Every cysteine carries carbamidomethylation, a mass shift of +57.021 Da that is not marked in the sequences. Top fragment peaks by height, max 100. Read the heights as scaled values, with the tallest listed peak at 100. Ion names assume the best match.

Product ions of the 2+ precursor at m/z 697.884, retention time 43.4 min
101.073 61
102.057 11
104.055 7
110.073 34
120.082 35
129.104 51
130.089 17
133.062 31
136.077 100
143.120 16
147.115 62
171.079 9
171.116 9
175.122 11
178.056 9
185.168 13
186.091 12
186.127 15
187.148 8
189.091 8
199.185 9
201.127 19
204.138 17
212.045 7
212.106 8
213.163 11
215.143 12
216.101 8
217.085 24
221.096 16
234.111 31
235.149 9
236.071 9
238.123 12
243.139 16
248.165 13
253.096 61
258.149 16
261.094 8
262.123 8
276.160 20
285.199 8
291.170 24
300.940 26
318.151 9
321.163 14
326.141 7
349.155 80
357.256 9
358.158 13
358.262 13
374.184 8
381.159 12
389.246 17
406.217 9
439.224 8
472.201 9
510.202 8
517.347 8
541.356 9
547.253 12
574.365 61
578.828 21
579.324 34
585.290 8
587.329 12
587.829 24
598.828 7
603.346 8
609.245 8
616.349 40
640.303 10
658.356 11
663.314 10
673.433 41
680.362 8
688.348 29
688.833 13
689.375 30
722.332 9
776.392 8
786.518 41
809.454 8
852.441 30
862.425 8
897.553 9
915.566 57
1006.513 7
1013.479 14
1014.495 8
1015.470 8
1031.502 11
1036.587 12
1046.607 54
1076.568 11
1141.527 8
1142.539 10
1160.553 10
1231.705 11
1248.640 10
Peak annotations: y1+ 147.12, y2+ 276.16, y3+ 389.25, y4+ 517.35, y5+ 574.37, y6+ 673.43, y7+ 786.52, y8+ 915.57, y9+ 1046.61, y10++ 587.83, y11+ 1231.71, y11++ 616.35, b2+ 221.10, b3+ 349.16, b5+ 609.25, b6+ 722.33, b9+ 1006.51, b11+ 1248.64, y1-H2O+ 129.10, y1-NH3+ 130.09, y2-H2O+ 258.15, y8-H2O+ 897.55, y10-H2O++ 578.83, y10-NH3++ 579.32, a3+ 321.16, p-NH3++ 689.38, int(LV-CO) 185.17, int(GQ) 186.09, int(GK) 186.13, int(LV) 213.16, int(EL-CO) 215.14, int(EL) 243.14, int(ME) 261.09, int(VGK) 285.20, Q immonium 101.07, E immonium 102.06, M immonium 104.06, Y immonium 136.08
Best match: YGQMELVGKLEK [0.99]
Modifications: none | Chemical formula: C62H103N15O19S | Theoretical neutral mass: 1393.7275 Da | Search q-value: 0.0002 | Protein match: SRPBCC domain-containing protein (RAK27_13195, A0AAW9KBR0) | Residues: 117-128

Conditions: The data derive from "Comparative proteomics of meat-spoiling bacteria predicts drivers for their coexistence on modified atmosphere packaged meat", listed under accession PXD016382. Conditions of this sample: material: bacterial cells; medium: meat simulation medium; time: exponential growth phase. Enzyme used for proteolysis: trypsin. The peptide ions were fragmented by HCD; the mass spectrometer was Q Exactive HF-X.